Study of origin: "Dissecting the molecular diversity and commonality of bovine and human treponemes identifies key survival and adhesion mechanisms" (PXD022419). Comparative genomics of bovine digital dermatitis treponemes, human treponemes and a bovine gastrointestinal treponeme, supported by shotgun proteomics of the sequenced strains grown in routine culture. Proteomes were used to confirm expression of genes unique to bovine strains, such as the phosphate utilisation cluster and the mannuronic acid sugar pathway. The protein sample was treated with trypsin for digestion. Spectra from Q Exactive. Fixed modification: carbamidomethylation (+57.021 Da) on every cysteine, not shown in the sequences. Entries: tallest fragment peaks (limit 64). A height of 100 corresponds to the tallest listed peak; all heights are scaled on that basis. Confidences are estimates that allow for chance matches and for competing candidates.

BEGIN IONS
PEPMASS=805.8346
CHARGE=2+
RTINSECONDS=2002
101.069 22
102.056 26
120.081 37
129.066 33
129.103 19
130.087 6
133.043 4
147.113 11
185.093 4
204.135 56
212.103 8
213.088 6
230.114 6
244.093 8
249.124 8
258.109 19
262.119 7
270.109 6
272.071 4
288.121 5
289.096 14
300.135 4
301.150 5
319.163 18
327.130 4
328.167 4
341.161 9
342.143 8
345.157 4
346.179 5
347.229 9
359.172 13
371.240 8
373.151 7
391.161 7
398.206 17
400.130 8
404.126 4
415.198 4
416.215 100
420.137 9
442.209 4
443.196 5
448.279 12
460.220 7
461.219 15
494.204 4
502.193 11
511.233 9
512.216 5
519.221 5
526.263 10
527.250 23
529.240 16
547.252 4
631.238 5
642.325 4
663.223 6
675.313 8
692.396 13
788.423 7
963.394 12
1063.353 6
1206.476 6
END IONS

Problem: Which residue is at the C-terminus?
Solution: Lysine (K)

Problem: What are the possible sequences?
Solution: GAEFNECQMQPDGK (0.99)

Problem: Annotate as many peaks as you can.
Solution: y4 = 416.215, y2 = 204.135, imm F = 120.081, b2 = 129.066, imm E = 102.056, y5-NH3 = 527.250, a2 = 101.069, b3 = 258.109, y1-H2O = 129.103, y3 = 319.163, y4-H2O = 398.206, internal CQ = 289.096, y1 = 147.113, b5-NH3 = 502.193, y5-H2O = 526.263, internal CQM = 420.137, y6 = 675.313, internal NE = 244.093, internal EFN-H2O = 373.151, internal EFN = 391.161, internal FN = 262.119, internal PD = 213.088, y1-NH3 = 130.087, internal PDG = 270.109, a3 = 230.114, b5 = 519.221, b6-NH3 = 631.238, y3-H2O = 301.150, internal PD-CO = 185.093, imm C(cam) = 133.043, internal NEC = 404.126

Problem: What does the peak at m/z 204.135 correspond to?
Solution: Ion: y2. m/z: 204.135. Corresponds to the last 2 residues (GK), charge 1+.